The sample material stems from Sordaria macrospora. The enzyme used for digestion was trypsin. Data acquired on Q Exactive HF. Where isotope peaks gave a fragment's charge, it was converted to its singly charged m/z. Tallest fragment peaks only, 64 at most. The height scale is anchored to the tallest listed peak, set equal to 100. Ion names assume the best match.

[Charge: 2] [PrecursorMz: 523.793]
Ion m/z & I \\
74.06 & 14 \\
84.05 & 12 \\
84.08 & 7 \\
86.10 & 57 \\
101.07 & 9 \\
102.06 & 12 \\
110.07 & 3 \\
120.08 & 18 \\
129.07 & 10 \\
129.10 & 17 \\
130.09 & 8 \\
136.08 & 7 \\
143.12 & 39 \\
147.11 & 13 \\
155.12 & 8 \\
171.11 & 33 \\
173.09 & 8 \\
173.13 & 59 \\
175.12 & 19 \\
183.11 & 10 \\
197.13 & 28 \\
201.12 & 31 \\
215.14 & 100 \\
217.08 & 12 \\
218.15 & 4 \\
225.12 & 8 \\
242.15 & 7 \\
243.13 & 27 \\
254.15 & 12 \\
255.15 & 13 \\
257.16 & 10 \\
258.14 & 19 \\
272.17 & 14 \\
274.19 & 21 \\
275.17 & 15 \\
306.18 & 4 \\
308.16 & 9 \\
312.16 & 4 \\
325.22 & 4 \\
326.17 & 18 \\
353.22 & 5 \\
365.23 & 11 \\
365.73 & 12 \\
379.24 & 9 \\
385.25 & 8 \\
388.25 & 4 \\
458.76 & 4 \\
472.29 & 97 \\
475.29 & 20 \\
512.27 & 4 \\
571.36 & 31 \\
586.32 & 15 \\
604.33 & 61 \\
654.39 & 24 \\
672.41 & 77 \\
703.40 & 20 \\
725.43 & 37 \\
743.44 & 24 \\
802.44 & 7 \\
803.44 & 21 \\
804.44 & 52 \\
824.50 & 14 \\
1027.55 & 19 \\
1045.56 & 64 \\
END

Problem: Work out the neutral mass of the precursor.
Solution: Taking the proton mass 1.00728 off the m/z and then multiplying by 2 gives 1045.571 Da.

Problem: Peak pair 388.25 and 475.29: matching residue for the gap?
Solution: A residue mass of 87.03, that of serine (S), matches the observed gap of 87.04.

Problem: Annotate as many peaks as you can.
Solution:
74.06	Imm-T
84.05	Imm-E-H2O
84.08	Imm-K-NH3
86.10	Imm-L/I
101.07	Imm-Q
102.06	a1
129.10	y1-H2O
130.09	y1-NH3
147.11	y1
215.14	a2
225.12	b2-H2O
243.13	b2
257.16	y2-H2O
258.14	y2-NH3
275.17	y2
326.17	b3-H2O
388.25	y3
475.29	y4
586.32	y5-H2O
604.33	y5
703.40	y6
804.44	y7

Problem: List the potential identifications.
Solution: EITVESIQK (confidence 90%)